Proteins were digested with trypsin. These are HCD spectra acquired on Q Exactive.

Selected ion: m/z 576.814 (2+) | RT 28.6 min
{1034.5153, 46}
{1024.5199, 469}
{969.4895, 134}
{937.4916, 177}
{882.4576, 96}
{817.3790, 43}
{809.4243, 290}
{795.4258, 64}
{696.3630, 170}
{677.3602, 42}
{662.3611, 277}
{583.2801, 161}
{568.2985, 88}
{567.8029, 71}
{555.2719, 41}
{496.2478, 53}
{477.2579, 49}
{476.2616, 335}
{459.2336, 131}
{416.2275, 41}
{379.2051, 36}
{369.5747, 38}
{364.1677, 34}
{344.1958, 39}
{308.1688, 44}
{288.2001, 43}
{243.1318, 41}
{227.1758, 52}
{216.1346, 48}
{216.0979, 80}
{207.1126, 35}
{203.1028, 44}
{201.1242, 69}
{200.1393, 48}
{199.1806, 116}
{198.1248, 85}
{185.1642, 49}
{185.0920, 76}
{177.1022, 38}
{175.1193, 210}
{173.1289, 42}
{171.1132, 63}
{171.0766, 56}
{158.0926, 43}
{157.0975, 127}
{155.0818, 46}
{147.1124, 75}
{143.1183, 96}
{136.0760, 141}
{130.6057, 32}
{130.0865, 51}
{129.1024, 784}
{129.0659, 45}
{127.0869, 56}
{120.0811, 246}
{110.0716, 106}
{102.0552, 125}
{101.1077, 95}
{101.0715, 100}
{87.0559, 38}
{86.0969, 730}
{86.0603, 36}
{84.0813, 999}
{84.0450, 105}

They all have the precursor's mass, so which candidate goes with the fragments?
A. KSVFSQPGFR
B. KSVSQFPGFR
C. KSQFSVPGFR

Best fit: C

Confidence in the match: very high, 99%
Ion assignments: Imm-Q-NH3 at 84.05 | Imm-K-NH3 at 84.08 | Imm-Q at 101.07 | a1 at 101.11 | Imm-F at 120.08 | y1-NH3 at 158.09 | y1 at 175.12 | b2-H2O at 198.12 | b2 at 216.13 | b3 at 344.20 | y3 at 379.21 | b8 2+ at 416.23 | y4-NH3 at 459.23 | y4 at 476.26 | precursor-H2O 2+ at 567.80 | precursor-NH3 2+ at 568.30 | y6 at 662.36 | b6 at 677.36 | y7 at 809.42 | y8 at 937.49 | y9 at 1024.52